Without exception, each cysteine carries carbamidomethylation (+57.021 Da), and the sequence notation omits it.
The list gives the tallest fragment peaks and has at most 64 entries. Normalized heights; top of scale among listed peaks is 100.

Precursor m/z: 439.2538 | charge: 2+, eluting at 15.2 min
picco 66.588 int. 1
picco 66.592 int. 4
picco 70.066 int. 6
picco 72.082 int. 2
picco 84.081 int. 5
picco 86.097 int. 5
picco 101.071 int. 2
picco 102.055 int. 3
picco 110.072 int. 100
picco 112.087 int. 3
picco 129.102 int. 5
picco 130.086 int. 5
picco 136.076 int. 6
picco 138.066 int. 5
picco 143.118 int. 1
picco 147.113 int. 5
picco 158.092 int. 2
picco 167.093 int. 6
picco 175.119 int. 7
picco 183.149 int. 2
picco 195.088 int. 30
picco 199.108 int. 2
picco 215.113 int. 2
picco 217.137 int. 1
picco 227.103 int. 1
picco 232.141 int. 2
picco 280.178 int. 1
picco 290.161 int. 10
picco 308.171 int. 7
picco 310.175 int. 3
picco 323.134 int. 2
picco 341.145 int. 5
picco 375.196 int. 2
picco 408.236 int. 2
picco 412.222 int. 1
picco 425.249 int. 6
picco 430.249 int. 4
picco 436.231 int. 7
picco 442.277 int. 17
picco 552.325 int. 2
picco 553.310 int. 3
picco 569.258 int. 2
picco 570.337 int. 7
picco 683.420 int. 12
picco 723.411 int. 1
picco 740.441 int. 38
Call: HGLQPIGR - 99%
Chemical formula: C38H64N14O10; Monoisotopic mass: 876.4930 Da; Error: +0.1 ppm; Backbone bonds with an ion: 6 of 7; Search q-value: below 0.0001; Protein: Beta-ketothiolase (bktB, Q1D003); Residues: 273-280; Species: Myxococcus xanthus; Order not shown by the fragments: P5-I6
Fragment matches:
70.066,Imm-P
86.097,Imm-L/I
101.071,Imm-Q
110.072,Imm-H
112.087,Imm-R-NH3
158.092,y1-NH3
167.093,a2
175.119,y1
195.088,b2
215.113,y2-NH3
232.141,y2
280.178,a3
290.161,b3-H2O
308.171,b3
408.236,a4
425.249,y4-NH3
430.249,precursor-H2O++
436.231,b4
442.277,y4
553.310,y5-NH3
570.337,y5
683.420,y6
723.411,y7-NH3
740.441,y7

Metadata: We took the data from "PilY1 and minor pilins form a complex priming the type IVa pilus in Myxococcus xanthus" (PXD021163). Sample source (organism): Myxococcus xanthus DK 1622. Conditions of this sample: strain: DK1622 derivative. The digesting enzyme was trypsin. Run on Q Exactive.